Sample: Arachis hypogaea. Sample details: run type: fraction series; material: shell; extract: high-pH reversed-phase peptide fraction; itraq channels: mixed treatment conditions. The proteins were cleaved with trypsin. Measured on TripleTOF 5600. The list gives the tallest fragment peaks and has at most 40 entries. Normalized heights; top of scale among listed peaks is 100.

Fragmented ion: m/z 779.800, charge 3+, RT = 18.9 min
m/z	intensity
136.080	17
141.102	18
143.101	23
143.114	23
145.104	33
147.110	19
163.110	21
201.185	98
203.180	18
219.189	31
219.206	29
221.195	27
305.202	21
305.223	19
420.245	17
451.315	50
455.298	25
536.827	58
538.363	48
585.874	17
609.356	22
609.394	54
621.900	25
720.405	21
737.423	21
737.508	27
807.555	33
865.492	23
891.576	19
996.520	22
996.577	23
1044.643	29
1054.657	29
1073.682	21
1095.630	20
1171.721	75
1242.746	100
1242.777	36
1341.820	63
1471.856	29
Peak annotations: 305.202 is y(3)++; 451.315 is y(1); 455.298 is b(3)++; 536.827 is b(4)++; 609.394 is y(3); 720.405 is y(4)-NH3; 737.508 is b(1); 865.492 is y(5); 891.576 is b(3)-H2O; 996.520 is y(6); 1054.657 is b(4)-H2O; 1095.630 is y(7); 1171.721 is b(5); 1242.777 is b(6); 1341.820 is b(7)
Best candidate: [+304.2054]-K[+304.2054]ATYVAVMQQASK[+304.2054]
Match confidence: very high, 99%
Could also be: -
Explained intensity: 42%; Cleavages seen: 9 of 12; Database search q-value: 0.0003